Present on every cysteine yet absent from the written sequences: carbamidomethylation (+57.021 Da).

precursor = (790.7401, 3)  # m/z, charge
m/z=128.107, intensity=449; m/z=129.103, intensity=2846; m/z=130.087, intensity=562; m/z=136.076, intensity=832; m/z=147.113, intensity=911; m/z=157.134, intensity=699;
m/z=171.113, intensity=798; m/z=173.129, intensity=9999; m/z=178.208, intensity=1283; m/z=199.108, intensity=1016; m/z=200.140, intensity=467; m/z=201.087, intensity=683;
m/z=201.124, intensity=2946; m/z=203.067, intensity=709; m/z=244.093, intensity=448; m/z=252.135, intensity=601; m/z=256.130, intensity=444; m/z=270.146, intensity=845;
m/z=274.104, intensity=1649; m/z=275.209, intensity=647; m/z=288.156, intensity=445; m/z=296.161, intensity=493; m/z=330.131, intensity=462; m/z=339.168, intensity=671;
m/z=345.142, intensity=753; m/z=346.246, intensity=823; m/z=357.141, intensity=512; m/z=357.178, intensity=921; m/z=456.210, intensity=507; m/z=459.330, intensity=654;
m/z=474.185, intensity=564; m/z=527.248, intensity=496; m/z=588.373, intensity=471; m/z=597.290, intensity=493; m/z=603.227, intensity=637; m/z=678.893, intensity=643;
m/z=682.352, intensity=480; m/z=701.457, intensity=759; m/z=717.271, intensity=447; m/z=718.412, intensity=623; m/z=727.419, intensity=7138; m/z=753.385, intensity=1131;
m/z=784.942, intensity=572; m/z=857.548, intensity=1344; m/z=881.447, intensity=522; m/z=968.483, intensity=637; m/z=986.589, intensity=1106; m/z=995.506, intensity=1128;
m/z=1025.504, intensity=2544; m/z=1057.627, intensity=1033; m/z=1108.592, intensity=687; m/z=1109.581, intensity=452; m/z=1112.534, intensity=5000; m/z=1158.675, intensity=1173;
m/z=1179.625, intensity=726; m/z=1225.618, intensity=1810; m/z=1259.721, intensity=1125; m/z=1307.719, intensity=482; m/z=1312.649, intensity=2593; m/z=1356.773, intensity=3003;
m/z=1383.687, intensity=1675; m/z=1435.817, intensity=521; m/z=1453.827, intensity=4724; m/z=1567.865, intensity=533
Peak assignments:
| m/z | ion |
|---|---|
| 147.113 | y1 |
| 275.209 | y2 |
| 346.246 | y3 |
| 459.330 | y4 |
| 588.373 | y5 |
| 701.457 | y6 |
| 857.548 | y8 |
| 986.589 | y9 |
| 1057.627 | y10 |
| 1158.675 | y11 |
| 1259.721 | y12 |
| 1356.773 | y13 |
| 678.893 | y13++ |
| 1453.827 | y14 |
| 727.419 | y14++ |
| 1567.865 | y15 |
| 201.124 | b2 |
| 288.156 | b3 |
| 129.103 | y1-H2O |
| 130.087 | y1-NH3 |
| 1435.817 | y14-H2O |
| 718.412 | y14-H2O++ |
| 270.146 | b3-H2O |
| 456.210 | b5-H2O |
| 527.248 | b6-H2O |
| 173.129 | a2 |
| 171.113 | internal PT-CO |
| 199.108 | internal PT |
| 200.140 | internal AK |
| 201.087 | internal AE |
| 203.067 | internal SD |
| 244.093 | internal EN |
| 274.104 | internal SDA |
| 296.161 | internal PPT |
| 330.131 | internal AEE |
| 345.142 | internal SDAA |
| 357.178 | internal AQ(deam)GV |
| 597.290 | internal PPTTAQ(deam) |
Leading candidate: TVSDAAEENPPTTAQ(deam)GVLEIAKK
Match confidence: very strong, 99%
Competing matches: none
PTMs: deamidation on Q15 | Elemental formula: C101H168N26O39 | Calculated monoisotopic mass: 2369.1962 Da | Error: +1.0 ppm | Share of listed intensity explained: 67% | Backbone bonds with an ion: 16 of 22 | Measured neutral mass: 2369.198 Da | Order not shown by the fragments: T1-V2, D4-E8, G16-V17

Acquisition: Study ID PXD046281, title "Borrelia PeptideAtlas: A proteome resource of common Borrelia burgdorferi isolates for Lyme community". Source organism: Borreliella burgdorferi. Sample details: run type: fraction series; strain: B31-5A4; extract: total proteome, high pH reversed-phase fractionation; fraction: fraction 11.